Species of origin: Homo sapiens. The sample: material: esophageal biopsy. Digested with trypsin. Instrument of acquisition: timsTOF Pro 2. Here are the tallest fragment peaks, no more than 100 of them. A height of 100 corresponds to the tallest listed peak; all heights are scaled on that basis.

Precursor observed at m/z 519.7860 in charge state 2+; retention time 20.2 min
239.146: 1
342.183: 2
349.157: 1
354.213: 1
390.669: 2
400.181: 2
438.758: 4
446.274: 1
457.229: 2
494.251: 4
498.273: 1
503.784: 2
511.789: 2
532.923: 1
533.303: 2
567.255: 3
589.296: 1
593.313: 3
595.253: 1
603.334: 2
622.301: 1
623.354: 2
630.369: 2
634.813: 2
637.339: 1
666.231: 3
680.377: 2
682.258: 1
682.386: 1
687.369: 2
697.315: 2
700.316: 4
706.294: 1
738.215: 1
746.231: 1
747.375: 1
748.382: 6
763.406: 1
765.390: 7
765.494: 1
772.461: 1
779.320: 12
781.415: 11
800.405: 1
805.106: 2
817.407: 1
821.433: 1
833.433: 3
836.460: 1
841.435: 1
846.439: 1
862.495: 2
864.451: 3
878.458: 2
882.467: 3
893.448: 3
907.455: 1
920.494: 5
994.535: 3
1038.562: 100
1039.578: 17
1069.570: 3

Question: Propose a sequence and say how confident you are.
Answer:
1. TRTFSATVR	99%

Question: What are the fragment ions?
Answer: y4 446.274; y5 533.303; y6 680.377; y7 781.415; b5 593.313; b7 765.390; b8 864.451; y7-H2O 763.406; y8-NH3 920.494; b3-NH3 342.183; b7-H2O 747.375; b8-H2O 846.439; a8 836.460